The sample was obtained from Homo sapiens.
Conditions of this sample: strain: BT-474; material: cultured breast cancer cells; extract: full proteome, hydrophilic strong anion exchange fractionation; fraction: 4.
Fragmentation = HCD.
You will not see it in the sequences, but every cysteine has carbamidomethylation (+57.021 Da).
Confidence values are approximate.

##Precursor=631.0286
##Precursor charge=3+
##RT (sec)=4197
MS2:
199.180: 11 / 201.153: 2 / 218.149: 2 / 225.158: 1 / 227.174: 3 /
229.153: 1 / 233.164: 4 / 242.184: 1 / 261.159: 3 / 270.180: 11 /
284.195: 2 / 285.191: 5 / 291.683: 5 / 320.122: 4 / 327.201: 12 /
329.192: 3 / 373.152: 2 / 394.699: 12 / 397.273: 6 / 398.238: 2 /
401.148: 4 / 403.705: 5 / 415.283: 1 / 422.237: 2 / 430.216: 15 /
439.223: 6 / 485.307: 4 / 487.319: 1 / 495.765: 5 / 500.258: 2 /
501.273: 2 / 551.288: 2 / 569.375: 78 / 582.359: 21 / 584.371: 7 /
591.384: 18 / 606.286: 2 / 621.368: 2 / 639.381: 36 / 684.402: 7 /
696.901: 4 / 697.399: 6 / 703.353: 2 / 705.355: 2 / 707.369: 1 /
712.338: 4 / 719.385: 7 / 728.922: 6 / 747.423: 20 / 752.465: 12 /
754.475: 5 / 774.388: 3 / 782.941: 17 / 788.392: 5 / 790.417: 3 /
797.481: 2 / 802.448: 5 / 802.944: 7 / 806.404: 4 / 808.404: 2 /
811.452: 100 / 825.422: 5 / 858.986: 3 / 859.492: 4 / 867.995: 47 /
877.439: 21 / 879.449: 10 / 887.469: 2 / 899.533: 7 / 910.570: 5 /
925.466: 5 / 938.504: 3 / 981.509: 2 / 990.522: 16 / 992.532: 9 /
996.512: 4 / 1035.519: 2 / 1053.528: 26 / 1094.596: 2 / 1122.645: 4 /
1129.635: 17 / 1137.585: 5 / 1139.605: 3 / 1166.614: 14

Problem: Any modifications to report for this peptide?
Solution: Yes, it carries carbamylation on the N-terminus.

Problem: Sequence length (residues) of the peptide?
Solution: 17 residues.

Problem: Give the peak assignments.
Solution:
- 199.18: int II-CO
- 227.17: int II
- 242.18: a2+
- 270.18: b2+
- 285.19: y5++
- 327.20: b3+
- 398.24: b4+
- 569.38: y5+
- 684.40: y6+
- 696.90: y12++
- 697.40: y12++ iso1
- 747.42: y13++
- 782.94: y14++
- 797.48: y7+
- 802.45: b15++
- 802.94: y15-NH3++
- 811.45: y15++
- 858.99: b16++
- 859.49: b16++ iso1
- 868.00: y16++
- 910.57: y8+
- 981.51: b9+
- 1094.60: b10+
- 1122.65: y10+

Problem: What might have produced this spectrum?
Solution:
* (carb)-IIGATNRPDIIDPAILR - very strong, 99%

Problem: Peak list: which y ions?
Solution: y5, y6, y7, y8, y10, y12, y13, y14, y15 and y16.

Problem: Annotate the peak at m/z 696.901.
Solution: m/z 696.901 = y12++; the last 12 residues (NRPDIIDPAILR), charge 2+.

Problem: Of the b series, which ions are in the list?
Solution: b2, b3, b4, b9, b10, b15 and b16.

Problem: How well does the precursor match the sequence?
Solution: By calculation the m/z is 631.0302, which means an error of -2.5 ppm.